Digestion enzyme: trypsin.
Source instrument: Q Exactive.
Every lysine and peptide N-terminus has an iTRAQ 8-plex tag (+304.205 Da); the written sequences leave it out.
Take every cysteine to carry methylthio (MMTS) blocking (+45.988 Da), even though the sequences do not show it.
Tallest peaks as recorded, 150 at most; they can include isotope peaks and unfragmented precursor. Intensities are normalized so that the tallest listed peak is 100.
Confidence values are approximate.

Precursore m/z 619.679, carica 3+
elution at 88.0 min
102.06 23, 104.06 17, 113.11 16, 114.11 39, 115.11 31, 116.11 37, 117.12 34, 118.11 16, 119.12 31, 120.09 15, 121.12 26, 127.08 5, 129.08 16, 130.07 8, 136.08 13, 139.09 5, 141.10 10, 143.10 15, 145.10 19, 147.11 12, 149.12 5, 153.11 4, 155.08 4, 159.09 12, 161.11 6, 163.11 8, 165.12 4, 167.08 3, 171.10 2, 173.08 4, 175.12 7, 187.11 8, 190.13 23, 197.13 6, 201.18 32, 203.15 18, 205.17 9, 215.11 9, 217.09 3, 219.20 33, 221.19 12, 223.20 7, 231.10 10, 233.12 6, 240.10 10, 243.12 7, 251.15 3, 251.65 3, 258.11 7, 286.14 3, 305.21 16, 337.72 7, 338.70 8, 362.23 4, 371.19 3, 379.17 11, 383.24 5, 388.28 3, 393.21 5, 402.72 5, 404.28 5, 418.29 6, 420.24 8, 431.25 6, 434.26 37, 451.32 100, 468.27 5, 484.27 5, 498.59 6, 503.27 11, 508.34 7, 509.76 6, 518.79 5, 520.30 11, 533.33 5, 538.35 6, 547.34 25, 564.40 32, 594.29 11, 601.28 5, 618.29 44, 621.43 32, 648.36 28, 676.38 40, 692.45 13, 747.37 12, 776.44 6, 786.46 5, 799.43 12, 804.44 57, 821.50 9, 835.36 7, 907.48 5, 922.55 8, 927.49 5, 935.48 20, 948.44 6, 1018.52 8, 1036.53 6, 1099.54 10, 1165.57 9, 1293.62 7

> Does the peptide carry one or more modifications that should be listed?
No, there is none to report.

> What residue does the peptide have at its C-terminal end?
Lysine, i.e. K.

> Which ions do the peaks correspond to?
451.32 y1 +K, 564.40 y2 +I, 692.45 y3 +Q, 821.50 y4 +E, 922.55 y5 +T, 434.26 b1 +E, 547.34 b2 +L, 676.38 b3 +E, 804.44 b4 +Q, 935.48 b5 +M, 1036.53 b6 +T, 1165.57 b7 +E, 1293.62 b8 +Q, 518.79 y6-NH3^2, 1018.52 b6-H2O, 776.44 a4, 907.48 a5, 371.19 internal-LEQ, 305.21 whole tag, 113.11 reporter ion, 114.11 reporter ion, 115.11 reporter ion, 116.11 reporter ion, 117.12 reporter ion, 118.11 reporter ion, 119.12 reporter ion

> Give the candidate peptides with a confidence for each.
ELEQMTEQIK (very strong)

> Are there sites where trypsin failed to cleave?
There are none.

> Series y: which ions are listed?
y1, y2, y3, y4 and y5.

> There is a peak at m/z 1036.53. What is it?
The ion observed at m/z 1036.53 is b6. It represents the first 6 residues (ELEQMT), charge 1+.